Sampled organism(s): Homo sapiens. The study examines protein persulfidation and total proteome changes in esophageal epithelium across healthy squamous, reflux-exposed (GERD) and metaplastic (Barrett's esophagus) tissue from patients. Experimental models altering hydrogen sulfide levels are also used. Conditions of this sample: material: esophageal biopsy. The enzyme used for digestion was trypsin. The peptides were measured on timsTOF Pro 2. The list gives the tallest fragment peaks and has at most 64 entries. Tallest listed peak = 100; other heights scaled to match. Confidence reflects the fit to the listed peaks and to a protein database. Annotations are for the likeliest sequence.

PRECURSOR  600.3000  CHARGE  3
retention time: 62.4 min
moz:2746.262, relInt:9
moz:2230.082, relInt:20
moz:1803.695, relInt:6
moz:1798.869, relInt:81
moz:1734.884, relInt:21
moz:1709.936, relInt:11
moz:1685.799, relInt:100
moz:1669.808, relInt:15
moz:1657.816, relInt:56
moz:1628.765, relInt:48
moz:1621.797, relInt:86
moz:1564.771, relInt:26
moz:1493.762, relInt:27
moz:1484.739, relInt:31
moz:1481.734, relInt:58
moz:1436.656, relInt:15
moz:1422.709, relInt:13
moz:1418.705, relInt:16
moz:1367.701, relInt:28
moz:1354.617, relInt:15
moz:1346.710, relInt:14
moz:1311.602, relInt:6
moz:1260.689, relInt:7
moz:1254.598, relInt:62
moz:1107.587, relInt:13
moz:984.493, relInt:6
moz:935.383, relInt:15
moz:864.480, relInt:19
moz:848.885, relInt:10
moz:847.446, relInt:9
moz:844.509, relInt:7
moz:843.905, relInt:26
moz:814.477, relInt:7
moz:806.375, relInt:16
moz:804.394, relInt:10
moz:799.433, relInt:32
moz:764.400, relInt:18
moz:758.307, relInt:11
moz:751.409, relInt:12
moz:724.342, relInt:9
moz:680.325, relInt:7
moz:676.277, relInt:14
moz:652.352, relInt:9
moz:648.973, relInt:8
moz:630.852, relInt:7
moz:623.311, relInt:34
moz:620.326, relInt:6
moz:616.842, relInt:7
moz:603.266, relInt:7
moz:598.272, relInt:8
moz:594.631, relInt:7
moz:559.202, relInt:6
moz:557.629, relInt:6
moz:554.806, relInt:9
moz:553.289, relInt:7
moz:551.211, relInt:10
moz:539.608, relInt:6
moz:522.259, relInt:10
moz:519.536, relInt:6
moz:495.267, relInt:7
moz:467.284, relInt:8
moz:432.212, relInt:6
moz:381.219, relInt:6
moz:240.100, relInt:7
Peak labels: 381.219 = y3 | 623.311 = y5 | 751.409 = y6 | 864.480 = y7 | 1107.587 = y9 | 1254.598 = y10 | 1367.701 = y11 | 1481.734 = y12 | 1628.765 = y13 | 1685.799 = y14 | 935.383 = b8 | 1418.705 = b12 | 1564.771 = y13-CH4SO | 806.375 = y13-NH3++ | 1621.797 = y14-CH4SO | 594.631 = precursor-NH3+++ | 1798.869 = precursor
Likeliest peptide: LGM[Oxidation]NLM[Oxidation]NELKQNFSK
Match probability: 0.99
Mods: oxidation on M3 and oxidation on M6
Monoisotopic mass: 1797.8753 Da
Precursor mass error: +1.6 ppm
Protein match: Tumor protein D53 (TPD52L1, Q16890)
Species: Homo sapiens
Precursor neutral mass: 1797.878 Da